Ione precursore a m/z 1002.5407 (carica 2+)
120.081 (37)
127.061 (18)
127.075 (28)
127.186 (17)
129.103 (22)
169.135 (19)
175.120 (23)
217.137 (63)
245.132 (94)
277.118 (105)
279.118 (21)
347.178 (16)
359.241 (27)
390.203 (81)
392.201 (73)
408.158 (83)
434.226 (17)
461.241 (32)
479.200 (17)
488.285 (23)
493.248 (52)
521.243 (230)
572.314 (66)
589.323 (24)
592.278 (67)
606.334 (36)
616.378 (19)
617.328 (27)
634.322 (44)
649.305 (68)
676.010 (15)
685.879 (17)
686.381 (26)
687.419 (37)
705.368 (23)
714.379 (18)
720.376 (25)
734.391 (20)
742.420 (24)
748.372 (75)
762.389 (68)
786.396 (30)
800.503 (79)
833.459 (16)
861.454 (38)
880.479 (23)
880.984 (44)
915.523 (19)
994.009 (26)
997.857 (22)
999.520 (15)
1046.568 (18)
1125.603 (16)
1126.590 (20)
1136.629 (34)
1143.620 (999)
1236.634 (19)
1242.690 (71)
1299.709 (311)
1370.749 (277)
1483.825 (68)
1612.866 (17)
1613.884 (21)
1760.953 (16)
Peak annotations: F immonium (120.08) | y1 (175.12) | a2 (217.14) | b2 (245.13) | internal FE (277.12) | internal MF (279.12) | y3 (359.24) | internal FEI (390.20) | b3 (392.20) | internal MFE (408.16) | internal FEIA (461.24) | y4 (488.29) | a4 (493.25) | b4 (521.24) | y10(2+) (572.31) | a5 (606.33) | y5 (616.38) | b5 (634.32) | y13(2+) (685.88) | y13(2+)+i (686.38) | y6 (687.42) | b6 (705.37) | a7 (734.39) | y14(2+) (742.42) | b7 (762.39) | y7 (800.50) | a8 (833.46) | b8 (861.45) | y16(2+) (880.48) | y16(2+)+i (880.98) | y8 (915.52) | y9 (1046.57) | y10-H2O (1125.60) | y10-NH3 (1126.59) | y10 (1143.62) | y11 (1242.69) | y12 (1299.71) | y13 (1370.75) | y14 (1483.83) | y15 (1612.87)
Proposed sequence: IMFEIAGVPMDIAKEALR
P(correct): 0.99
Bonds covered: 15 of 17
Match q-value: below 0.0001
Taxon: Cellulophaga lytica
Neutral mass: 2003.067 Da

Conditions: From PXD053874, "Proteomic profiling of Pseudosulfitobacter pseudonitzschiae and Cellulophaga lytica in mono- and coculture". Species in the dataset: Cellulophaga lytica and Pseudosulfitobacter pseudonitzschiae. Sample conditions: material: cells from agar colonies; medium: RMAR agar (1.2% agar). Proteins were digested with trypsin. Instrument: Orbitrap Exploris 480, HCD.